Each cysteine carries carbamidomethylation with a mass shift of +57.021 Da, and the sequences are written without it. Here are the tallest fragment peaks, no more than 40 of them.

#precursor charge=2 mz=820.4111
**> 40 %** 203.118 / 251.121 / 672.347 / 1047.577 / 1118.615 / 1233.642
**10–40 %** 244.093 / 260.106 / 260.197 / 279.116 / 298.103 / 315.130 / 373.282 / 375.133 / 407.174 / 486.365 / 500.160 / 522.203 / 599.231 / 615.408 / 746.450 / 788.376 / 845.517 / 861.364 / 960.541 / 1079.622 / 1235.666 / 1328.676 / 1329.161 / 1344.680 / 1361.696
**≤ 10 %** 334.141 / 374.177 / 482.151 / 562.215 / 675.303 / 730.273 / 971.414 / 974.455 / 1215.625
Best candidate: FMQDASDVMQ[Deamidated]LLLK
How sure: almost certain
Modifications: deamidation on Q10
Formula: C72H118N16O23S2
Mass error: +4.8 ppm
Matched intensity: 73%
Backbone bonds with an ion: 11 of 13
From protein: Importin-5 (IPO5, O00410)
Residues: 573-586
Residues the ladder does not order: F1-M2, L13-K14
Peak annotations: 244.093 [internal QD] | 251.121 [a2] | 260.106 [internal MQ] | 260.197 [y2] | 279.116 [b2] | 315.130 [internal QDA] | 373.282 [y3] | 374.177 [internal MQ[Deamidated]L] | 375.133 [internal MQD] | 407.174 [b3] | 486.365 [y4] | 522.203 [b4] | 615.408 [y5] | 672.347 [y12-H2O²⁺] | 746.450 [y6] | 845.517 [y7] | 960.541 [y8] | 1047.577 [y9] | 1118.615 [y10] | 1215.625 [y11-H2O] | 1233.642 [y11] | 1344.680 [y12-NH3] | 1361.696 [y12]

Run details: Taxonomy: Homo sapiens. Experimental condition: run type: fraction series; material: cell lysate tryptic digest; method: 2D SCX-RP UHPLC-MS/MS, short gradients; fraction: SCX 20 mM salt step. Peptides were produced with trypsin as the protease. Fragmentation | HCD.